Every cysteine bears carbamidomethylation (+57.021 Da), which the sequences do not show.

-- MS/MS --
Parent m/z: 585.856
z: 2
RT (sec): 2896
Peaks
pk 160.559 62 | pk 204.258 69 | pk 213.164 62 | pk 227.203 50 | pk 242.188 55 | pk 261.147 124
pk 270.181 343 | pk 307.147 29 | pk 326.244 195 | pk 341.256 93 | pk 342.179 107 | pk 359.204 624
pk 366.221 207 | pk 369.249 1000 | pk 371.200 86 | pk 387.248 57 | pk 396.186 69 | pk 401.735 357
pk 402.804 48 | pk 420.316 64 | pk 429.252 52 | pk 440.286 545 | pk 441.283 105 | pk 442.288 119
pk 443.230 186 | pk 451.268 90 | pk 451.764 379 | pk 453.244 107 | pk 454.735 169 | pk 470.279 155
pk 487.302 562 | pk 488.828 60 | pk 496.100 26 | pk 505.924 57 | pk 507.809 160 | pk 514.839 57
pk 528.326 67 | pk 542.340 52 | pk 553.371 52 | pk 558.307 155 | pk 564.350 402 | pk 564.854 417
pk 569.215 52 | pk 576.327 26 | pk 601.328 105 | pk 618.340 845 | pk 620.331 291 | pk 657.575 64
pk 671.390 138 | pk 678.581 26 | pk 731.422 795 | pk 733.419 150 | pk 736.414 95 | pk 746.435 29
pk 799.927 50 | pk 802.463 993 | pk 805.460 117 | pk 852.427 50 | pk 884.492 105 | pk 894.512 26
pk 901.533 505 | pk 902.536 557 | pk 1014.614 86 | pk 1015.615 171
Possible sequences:
  [+43.0058]-LIVALMKPSR (confidence 85%)
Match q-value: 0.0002
Residues whose order the peaks leave open: P8-R10
Ions assigned: 242.188 [a2], 270.181 [b2], 341.256 [a3], 342.179 [y3-NH3], 359.204 [y3], 366.221 [y6^2], 369.249 [b3], 401.735 [y7^2], 440.286 [b4], 451.268 [y8^2], 470.279 [y4-NH3], 487.302 [y4], 507.809 [y9^2], 553.371 [b5], 618.340 [y5], 731.422 [y6], 802.463 [y7], 884.492 [y8-NH3], 901.533 [y8], 902.536 [y8 isotope], 1014.614 [y9]

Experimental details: Sample: Ovis aries. The protein sample was treated with trypsin for digestion. Measured on timsTOF Pro.